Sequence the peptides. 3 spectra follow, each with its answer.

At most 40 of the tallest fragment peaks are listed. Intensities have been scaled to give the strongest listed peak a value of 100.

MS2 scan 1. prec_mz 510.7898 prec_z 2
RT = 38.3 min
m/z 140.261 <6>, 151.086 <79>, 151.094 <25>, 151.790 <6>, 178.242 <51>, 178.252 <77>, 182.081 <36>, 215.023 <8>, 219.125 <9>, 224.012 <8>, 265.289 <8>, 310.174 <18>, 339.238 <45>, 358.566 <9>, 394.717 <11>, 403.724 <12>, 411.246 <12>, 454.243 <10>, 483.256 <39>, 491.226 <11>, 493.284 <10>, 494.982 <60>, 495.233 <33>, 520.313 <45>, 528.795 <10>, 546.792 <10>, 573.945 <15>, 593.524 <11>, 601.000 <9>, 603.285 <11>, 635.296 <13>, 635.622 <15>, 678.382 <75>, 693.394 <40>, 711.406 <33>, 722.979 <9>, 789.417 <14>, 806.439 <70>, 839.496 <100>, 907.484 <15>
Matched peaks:
  182.081 y1 +Y
  310.174 y2 +K
  520.313 y4 +PL
  678.382 y6 +GT
  806.439 y7 +Q
  403.724 y7++
  907.484 y8 +T
  454.243 y8++
  711.406 b7
  839.496 b8 +K
  789.417 y7-NH3
  394.717 y7-H2O++
  483.256 b5-H2O
  693.394 b7-H2O
  411.246 b8-H2O++
  339.238 int. PLK
Plausible peptides:
  ITQGTPLKY (secure)
Species: Homo sapiens

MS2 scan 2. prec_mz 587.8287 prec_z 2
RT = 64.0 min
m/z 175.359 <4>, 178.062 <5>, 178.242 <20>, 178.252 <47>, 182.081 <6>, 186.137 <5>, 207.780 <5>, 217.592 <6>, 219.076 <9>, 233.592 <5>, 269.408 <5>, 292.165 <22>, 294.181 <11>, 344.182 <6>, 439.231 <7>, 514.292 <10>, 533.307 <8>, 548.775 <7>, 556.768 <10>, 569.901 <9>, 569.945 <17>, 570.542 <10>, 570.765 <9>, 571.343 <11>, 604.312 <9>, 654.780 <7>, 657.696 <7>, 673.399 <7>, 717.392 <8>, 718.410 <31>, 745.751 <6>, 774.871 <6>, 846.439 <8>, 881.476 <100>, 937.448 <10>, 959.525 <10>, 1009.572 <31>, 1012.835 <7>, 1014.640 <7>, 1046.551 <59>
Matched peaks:
  294.181 y2 +KF
  604.312 y4 +FY
  717.392 y5 +L
  846.439 y6 +E
  959.525 y7 +I
  1046.551 y8 +S
  571.343 b5
  718.410 b6 +F
  881.476 b7 +Y
  1009.572 b8 +K
  439.231 y3-H2O
  292.165 int. YK
Plausible peptides:
  KSIELFYKF (secure)
Species: Homo sapiens

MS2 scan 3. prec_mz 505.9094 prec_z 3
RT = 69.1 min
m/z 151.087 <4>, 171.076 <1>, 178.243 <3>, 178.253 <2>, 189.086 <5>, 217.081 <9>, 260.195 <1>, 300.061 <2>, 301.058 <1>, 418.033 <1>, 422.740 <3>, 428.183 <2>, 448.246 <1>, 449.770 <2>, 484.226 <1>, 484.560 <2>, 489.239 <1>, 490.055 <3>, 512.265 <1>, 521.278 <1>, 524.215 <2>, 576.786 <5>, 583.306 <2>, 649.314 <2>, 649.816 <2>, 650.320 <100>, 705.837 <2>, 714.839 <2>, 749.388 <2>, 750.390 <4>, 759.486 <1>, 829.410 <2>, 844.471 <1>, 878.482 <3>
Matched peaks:
  512.265 y7++
  576.786 y8++ +E
  650.320 y9++ +F
  714.839 y10++ +E
  217.081 b2 +SE
  705.837 y10-H2O++
  189.086 a2
Plausible peptides:
  SEFEELERKYW (probable)
Species: Homo sapiens

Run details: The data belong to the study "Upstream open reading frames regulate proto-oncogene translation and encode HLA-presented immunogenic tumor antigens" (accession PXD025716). The sample material stems from Homo sapiens. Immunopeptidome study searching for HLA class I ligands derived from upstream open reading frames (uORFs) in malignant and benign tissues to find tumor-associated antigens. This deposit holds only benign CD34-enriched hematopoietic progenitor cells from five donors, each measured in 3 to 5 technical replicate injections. Protease digestion: not performed. MS/MS fragmentation: CID.